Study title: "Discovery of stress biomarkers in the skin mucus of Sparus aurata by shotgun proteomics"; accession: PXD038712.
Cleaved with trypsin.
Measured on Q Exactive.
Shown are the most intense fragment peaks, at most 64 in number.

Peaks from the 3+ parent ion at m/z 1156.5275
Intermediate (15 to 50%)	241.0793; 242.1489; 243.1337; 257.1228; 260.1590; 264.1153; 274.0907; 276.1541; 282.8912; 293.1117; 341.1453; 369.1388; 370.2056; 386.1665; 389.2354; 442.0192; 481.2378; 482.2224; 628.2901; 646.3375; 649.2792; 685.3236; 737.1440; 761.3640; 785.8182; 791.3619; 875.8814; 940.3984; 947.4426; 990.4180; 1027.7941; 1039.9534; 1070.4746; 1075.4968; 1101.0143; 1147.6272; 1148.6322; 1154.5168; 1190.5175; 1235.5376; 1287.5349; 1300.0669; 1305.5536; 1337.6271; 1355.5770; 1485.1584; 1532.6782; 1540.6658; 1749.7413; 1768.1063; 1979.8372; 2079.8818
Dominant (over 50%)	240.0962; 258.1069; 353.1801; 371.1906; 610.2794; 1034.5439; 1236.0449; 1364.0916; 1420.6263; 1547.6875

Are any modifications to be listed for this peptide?
None.

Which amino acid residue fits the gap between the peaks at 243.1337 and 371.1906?
Observed difference: 128.0569. Matching residue: glutamine (Q). Residue mass: 128.0586.

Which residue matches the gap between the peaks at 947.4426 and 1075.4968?
The gap equals 128.0542 and corresponds to glutamine (Q), which has a residue mass of 128.0586.

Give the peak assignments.
* 276.1541 = y2 +EK
* 389.2354 = y3 +I
* 646.3375 = y5 +QE
* 761.3640 = y6 +D
* 947.4426 = y7 +W
* 1075.4968 = y8 +Q
* 1190.5175 = y9 +D
* 1305.5536 = y10 +D
* 1547.6875 = y12 +NK
* 1749.7413 = y14 +SD
* 1979.8372 = y16 +TE
* 990.4180 = y16^2+
* 1039.9534 = y17^2+ +V
* 1235.5376 = y20^2+ +YEV
* 1300.0669 = y21^2+ +E
* 1364.0916 = y22^2+ +Q
* 1420.6263 = y23^2+ +L
* 1485.1584 = y24^2+ +E
* 243.1337 = b2 +EL
* 371.1906 = b3 +Q
* 628.2901 = b5 +QE
* 1287.5349 = y10-18
* 1355.5770 = y22-17^2+
* 1540.6658 = y25-17^2+
* 353.1801 = b3-18
* 481.2378 = b4-18
* 482.2224 = b4-17
* 610.2794 = b5-18
* 240.0962 = QE-18 internal
* 242.1489 = LQ internal
* 257.1228 = QQ internal
* 258.1069 = QE internal
* 293.1117 = EY internal
* 370.2056 = LQQ internal
* 386.1665 = QQE internal
* 1236.0449 = y20^2+ 13C

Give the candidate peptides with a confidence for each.
ELQQELQEYEVVTESDNKDDQWDQEIEK
Probability correct: 0.99
Other candidates: n/a

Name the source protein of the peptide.
Synapse-associated protein 1 (SYAP1, A0A671TFG9), residues 332 to 359.

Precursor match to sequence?
The computed m/z is 1156.5251; the error is therefore +2.0 ppm.